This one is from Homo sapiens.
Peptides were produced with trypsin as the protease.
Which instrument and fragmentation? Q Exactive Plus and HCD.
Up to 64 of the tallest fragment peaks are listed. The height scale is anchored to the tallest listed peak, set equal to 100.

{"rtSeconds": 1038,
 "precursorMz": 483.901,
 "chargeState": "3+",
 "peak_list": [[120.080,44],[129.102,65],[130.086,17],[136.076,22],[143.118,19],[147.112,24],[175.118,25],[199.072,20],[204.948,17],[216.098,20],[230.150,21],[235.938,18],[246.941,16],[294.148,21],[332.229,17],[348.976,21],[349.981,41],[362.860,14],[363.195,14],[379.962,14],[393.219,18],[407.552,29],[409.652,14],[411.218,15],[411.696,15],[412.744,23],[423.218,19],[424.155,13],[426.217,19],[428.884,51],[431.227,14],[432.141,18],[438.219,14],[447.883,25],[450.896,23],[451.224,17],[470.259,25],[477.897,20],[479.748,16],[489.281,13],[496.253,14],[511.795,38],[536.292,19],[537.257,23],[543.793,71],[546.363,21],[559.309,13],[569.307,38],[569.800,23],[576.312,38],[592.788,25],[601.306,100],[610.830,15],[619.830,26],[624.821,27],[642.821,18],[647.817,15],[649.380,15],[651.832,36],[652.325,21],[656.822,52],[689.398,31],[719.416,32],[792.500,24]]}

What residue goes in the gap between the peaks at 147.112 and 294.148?
Gap 147.036: methionine (M) with oxidation, residue mass 147.035.

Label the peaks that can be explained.
120.080 → imm F
129.102 → y1-18
130.086 → y1-17
147.112 → y1
230.150 → y2-64
294.148 → y2
393.219 → y3
412.744 → y6(2+)
470.259 → y7(2+)
477.897 → p-18(3+)
511.795 → y8-64(2+)
543.793 → y8(2+)
569.307 → y9-64(2+)
592.788 → y9-17(2+)
601.306 → y9(2+)
619.830 → y10-64(2+)
642.821 → y10-18(2+)
651.832 → y10(2+)

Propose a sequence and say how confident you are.
M(+15.99)TDFDRFKVM(+15.99)K
Est. probability: 0.99